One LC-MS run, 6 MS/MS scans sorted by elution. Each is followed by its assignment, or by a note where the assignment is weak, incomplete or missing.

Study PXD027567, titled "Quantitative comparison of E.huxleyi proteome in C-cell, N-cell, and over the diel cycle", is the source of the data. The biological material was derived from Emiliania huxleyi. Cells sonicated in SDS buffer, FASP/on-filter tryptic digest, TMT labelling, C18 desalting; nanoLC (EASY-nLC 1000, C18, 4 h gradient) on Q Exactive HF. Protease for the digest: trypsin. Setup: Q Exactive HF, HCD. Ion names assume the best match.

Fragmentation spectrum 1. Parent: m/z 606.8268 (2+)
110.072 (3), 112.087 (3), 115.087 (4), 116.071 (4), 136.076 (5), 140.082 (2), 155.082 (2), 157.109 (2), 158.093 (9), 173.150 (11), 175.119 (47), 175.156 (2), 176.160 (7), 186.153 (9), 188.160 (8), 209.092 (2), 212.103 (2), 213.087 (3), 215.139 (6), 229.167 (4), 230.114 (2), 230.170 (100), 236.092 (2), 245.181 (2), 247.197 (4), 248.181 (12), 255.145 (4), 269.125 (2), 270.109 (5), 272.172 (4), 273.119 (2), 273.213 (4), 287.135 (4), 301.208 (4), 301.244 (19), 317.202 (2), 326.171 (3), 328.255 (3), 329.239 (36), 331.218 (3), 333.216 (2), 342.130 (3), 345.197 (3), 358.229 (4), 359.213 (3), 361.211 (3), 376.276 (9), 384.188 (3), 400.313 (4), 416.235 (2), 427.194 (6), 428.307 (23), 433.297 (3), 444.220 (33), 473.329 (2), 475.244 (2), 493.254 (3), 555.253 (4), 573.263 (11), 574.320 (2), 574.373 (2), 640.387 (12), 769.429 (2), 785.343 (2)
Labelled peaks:
175.119 → y1 +R
444.220 → y4 +PGD
573.263 → y5 +E
287.135 → y5^2+
785.343 → y7 +PD
329.239 → b1 +[TMT6plex]-V
428.307 → b2 +V
640.387 → b4 +PD
769.429 → b5 +E
157.109 → y1-H2O
158.093 → y1-NH3
273.119 → y2-NH3
427.194 → y4-NH3
555.253 → y5-H2O
301.244 → a1
400.313 → a2
155.082 → internal-PG
213.087 → internal-PD
270.109 → internal-PGD
342.130 → internal-PDE
112.087 → imm(R-NH3)
230.170 → whole tag
Best match: [TMT6plex]-VVPDEPGDR, 70%; else anything else, 30%

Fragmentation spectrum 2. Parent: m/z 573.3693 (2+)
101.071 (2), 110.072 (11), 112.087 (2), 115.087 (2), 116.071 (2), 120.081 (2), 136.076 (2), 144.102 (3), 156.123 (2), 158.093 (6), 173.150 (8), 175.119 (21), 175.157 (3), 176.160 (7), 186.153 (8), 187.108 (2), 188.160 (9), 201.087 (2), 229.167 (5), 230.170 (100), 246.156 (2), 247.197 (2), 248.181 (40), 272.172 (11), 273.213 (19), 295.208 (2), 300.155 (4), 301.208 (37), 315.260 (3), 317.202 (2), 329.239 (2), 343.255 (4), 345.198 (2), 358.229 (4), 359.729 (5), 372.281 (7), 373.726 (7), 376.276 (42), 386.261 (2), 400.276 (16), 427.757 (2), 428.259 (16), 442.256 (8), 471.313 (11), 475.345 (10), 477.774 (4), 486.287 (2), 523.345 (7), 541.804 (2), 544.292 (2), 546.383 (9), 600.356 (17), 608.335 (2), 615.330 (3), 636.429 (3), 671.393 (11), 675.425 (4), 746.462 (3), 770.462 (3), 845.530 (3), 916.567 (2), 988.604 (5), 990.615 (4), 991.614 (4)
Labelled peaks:
376.276 → y1 +K[TMT6plex]
475.345 → y2 +V
546.383 → y3 +A
675.425 → y4 +E
746.462 → y5 +A
845.530 → y6 +V
301.208 → b1 +[TMT6plex]-A
400.276 → b2 +V
471.313 → b3 +A
600.356 → b4 +E
671.393 → b5 +A
770.462 → b6 +V
273.213 → a1
372.281 → a2
300.155 → internal-VAE
230.170 → whole tag
Best match: [TMT6plex]-AVAEAVK[TMT6plex], 90%
PTMs: a TMT 6/10/11-plex tag on the N-terminus and a TMT 6/10/11-plex tag on K7
Intensity explained: 54%
Bond coverage: 6 of 6

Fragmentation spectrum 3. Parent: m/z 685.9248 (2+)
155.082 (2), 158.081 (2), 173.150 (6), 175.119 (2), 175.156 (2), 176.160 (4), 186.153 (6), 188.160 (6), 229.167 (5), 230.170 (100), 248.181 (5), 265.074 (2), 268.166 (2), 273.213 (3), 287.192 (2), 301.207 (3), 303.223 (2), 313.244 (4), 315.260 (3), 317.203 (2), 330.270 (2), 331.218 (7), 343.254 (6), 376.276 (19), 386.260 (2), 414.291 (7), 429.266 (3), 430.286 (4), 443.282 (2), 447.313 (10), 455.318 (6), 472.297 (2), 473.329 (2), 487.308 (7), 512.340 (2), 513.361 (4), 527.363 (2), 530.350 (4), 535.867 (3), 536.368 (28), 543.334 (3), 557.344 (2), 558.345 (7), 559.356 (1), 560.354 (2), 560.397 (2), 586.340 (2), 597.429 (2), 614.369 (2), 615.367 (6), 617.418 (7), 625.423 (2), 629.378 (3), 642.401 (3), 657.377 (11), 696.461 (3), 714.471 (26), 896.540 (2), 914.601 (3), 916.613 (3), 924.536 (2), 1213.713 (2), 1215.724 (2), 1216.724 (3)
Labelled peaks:
376.276 → y1 +K[TMT6plex]
447.313 → y2 +A
560.397 → y3 +L
617.418 → y4 +G
714.471 → y5 +P
536.368 → y6^2+ +K[TMT6plex]
657.377 → b4
924.536 → b7 +PGL
430.286 → y2-NH3
629.378 → a4
896.540 → a7
268.166 → internal-PGL
512.340 → internal-K[TMT6plex]PG
625.423 → internal-K[TMT6plex]PGL
230.170 → whole tag
Best match: [Acetyl]-AADK[TMT6plex]PGLAK[TMT6plex], 95%
PTMs: acetylation on the N-terminus, a TMT 6/10/11-plex tag on K4 and a TMT 6/10/11-plex tag on K9
Intensity explained: 57%
Bond coverage: 6 of 8

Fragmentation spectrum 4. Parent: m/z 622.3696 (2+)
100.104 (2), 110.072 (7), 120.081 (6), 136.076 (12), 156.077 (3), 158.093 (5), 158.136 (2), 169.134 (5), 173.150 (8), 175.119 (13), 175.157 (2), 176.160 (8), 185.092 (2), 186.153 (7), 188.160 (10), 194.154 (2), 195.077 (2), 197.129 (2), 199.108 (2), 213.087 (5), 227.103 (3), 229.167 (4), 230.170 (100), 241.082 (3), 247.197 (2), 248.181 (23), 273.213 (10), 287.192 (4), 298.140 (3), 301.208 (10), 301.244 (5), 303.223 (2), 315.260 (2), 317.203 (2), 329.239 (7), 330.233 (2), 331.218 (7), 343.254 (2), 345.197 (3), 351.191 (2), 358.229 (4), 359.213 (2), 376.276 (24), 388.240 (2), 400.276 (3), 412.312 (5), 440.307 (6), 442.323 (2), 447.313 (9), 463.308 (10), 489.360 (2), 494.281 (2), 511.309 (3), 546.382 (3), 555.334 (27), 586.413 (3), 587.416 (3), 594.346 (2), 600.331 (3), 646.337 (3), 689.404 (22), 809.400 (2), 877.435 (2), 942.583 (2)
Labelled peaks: nothing assigned
Best match: none found

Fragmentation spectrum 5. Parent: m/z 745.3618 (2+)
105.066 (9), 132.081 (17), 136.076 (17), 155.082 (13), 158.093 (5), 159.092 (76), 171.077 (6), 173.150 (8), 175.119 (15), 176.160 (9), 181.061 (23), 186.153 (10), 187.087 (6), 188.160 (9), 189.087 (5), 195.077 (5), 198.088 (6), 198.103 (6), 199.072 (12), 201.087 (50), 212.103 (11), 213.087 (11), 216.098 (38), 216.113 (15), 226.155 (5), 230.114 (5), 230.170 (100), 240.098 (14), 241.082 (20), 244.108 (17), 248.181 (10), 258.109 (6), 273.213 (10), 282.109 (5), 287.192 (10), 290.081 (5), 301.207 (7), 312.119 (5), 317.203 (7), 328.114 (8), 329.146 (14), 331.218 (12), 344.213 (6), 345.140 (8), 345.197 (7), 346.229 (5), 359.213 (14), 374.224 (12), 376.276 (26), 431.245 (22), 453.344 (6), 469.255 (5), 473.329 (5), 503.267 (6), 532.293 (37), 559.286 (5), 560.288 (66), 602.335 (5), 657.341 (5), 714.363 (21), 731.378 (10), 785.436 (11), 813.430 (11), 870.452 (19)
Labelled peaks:
287.192 → b1 +[TMT6plex]-G
374.224 → b2 +S
431.245 → b3 +G
560.288 → b4 +E
657.341 → b5 +P
714.363 → b6 +G
813.430 → b7 +V
870.452 → b8 +G
201.087 → y2-H2O
329.146 → y3-H2O
346.229 → a2
532.293 → a4
785.436 → a7
345.140 → internal-SQE
159.092 → imm(W)
230.170 → whole tag
Best match: [TMT6plex]-GSGEPGVGWSQEA, 85%; else anything else, 15%
PTMs: a TMT 6/10/11-plex tag on the N-terminus
Intensity explained: 49%
Bond coverage: 8 of 12
Protein's organism: Emiliania huxleyi

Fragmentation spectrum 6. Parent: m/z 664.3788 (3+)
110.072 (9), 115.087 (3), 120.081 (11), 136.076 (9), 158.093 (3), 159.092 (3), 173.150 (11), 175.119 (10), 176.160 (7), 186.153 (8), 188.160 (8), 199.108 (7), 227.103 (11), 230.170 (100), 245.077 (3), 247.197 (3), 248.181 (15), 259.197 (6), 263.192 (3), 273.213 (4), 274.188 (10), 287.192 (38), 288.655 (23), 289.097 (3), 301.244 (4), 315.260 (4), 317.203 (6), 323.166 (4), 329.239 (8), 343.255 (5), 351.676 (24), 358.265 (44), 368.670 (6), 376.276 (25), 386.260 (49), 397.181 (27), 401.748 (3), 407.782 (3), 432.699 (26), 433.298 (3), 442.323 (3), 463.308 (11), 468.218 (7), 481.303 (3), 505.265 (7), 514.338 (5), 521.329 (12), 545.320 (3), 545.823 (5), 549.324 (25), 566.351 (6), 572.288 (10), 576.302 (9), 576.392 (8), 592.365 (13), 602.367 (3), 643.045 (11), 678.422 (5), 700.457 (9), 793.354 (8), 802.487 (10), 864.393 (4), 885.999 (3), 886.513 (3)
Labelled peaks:
376.276 → y1 +K[TMT6plex]
700.457 → y5
678.422 → y10^2+
317.203 → b1 +[TMT6plex]-S
358.265 → y1-H2O
572.288 → b4-CH4SO
643.045 → parent-CH4SO^3+
159.092 → imm(W)
230.170 → whole tag
Best match: [TMT6plex]-SGM[Oxidation]DWTIVRPGGLK[TMT6plex], 40%; else anything else, 60%